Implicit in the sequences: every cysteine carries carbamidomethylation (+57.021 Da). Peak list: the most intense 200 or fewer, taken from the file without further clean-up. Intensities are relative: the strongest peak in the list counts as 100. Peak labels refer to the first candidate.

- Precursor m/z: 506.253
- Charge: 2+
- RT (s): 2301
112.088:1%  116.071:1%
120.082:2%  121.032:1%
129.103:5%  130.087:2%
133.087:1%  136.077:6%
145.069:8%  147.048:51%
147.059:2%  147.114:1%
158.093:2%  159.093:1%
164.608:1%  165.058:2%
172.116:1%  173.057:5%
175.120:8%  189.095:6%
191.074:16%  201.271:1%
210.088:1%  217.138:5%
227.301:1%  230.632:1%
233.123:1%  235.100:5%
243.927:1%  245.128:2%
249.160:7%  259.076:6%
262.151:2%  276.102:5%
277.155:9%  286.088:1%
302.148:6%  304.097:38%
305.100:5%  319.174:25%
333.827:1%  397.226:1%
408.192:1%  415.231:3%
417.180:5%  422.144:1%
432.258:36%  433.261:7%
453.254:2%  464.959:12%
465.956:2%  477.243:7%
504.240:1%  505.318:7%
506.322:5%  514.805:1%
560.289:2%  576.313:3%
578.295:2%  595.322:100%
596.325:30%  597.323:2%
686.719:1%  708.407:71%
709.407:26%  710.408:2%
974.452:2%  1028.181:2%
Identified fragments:
112.088 imm(R-NH3)
136.077 imm(Y)
158.093 y1-NH3
173.057 b2
175.120 y1
245.128 y2-NH3
249.160 internal-LY-CO
262.151 y2
276.102 a3
277.155 internal-LY
286.088 b3-H2O
302.148 y3-NH3
304.097 b3
305.100 b3 iso1
319.174 y3
415.231 y4-NH3
417.180 b4
432.258 y4
433.261 y4 iso1
578.295 y5-NH3
595.322 y5
596.325 y5 iso1
597.323 y5 iso2
708.407 y6
709.407 y6 iso1
710.408 y6 iso2
Peptide call: DGMLYLGSR
Certainty: 0.99
Mods: none; Chemical formula: C43H70N12O14S; Theoretical neutral mass: 1010.4855 Da; Matched intensity: 70%; Cleavages seen: 7 of 8

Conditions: Sample origin: Homo sapiens. The digesting enzyme was trypsin. Ion dissociation was performed by HCD.